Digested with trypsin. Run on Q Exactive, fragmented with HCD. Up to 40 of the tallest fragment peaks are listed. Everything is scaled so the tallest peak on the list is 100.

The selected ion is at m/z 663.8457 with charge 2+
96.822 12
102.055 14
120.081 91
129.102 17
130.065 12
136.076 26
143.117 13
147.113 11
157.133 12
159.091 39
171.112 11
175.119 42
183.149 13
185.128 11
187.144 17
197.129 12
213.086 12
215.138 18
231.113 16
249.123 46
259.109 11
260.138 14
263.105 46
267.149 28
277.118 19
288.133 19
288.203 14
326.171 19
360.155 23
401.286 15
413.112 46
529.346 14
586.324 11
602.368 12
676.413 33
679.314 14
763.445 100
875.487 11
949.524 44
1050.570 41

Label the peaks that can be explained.
175.119 (y1), 288.203 (y2), 401.286 (y3), 529.346 (y4), 676.413 (y5), 763.445 (y6), 949.524 (y7), 1050.570 (y8), 277.118 (b2), 259.109 (b2-H2O), 360.155 (b3-H2O), 102.055 (a1), 249.123 (a2), 260.138 (internal TW-CO), 288.133 (internal TW), 120.081 (F immonium), 159.091 (W immonium)

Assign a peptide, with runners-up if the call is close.
EFTWSFQLLR
Estimated confidence: 0.99

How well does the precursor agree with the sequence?
Referenced to the computed m/z of 663.8457, the error is 0.0 ppm.

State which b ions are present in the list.
b2.

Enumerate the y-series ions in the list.
y1, y2, y3, y4, y5, y6, y7 and y8.

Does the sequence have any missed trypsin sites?
No, none.